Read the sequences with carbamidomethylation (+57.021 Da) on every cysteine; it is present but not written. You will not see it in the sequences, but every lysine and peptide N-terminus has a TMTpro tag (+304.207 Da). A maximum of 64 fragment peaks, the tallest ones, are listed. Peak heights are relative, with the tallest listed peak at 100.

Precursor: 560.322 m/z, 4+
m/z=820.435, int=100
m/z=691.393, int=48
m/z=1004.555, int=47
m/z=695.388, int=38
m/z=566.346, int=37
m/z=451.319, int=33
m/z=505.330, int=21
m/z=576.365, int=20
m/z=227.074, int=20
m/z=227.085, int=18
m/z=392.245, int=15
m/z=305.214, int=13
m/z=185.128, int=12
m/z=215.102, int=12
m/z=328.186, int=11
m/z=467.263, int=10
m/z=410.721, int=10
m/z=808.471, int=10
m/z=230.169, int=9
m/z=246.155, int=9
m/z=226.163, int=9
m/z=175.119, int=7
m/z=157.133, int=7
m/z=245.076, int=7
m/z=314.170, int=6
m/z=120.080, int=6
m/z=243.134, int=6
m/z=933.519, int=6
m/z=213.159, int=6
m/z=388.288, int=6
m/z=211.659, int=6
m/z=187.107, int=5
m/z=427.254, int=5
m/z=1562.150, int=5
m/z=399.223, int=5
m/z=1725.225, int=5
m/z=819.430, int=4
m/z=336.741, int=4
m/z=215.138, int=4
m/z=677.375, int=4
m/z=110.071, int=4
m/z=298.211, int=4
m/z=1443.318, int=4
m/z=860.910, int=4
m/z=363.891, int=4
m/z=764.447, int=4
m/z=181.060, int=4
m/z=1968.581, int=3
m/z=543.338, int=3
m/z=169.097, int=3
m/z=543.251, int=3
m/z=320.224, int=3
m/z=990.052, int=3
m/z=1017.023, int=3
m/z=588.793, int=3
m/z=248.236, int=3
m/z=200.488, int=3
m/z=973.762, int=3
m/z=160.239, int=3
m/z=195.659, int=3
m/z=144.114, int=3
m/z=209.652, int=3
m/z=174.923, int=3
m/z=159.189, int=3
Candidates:
1. SLADELALVDVLEDK (confident)
Molecular formula: C87[13C]14H170N18[15N]4O33 | Monoisotopic mass: 2237.2652 Da | Matched intensity: 72% | Order not shown by the fragments: L8-V11
Explained peaks:
y1: 451.319
y1^2+: 226.163
y2: 566.346
y3: 695.388
y4: 808.471
b1: 392.245
b2: 505.330
b3: 576.365
b4: 691.393
b5: 820.435
b6: 933.519
b7: 1004.555
y3-18: 677.375
LA-28 internal: 157.133
LA internal: 185.128
VD-28 internal: 187.107
LV internal: 213.159
VD internal: 215.102
EL-28 internal: 215.138
EL internal: 243.134
DE internal: 245.076
LAL internal: 298.211
ELA internal: 314.170
LVD internal: 328.186
ALVD internal: 399.223
ELAL internal: 427.254
cleaved tag: 305.214

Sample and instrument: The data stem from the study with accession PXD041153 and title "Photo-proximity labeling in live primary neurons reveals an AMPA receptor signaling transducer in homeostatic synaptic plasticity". Material from Rattus norvegicus was analysed. Photo-proximity labeling with antibody-conjugated flavin photocatalysts was used in live primary rat neurons to biotinylate and recover proteins near the GluA1 subunit of AMPA receptors. Enriched proteins were quantified by TMT multiplexed proteomics to find interactors, leading to a calcium sensor involved in homeostatic plasticity. Experimental condition: material: primary neurons. Protein digestion was performed with trypsin. Spectrometer: Orbitrap Exploris 480. Peaks come from MaxQuant's processed lists, in which most multiply charged fragments are given as 1+.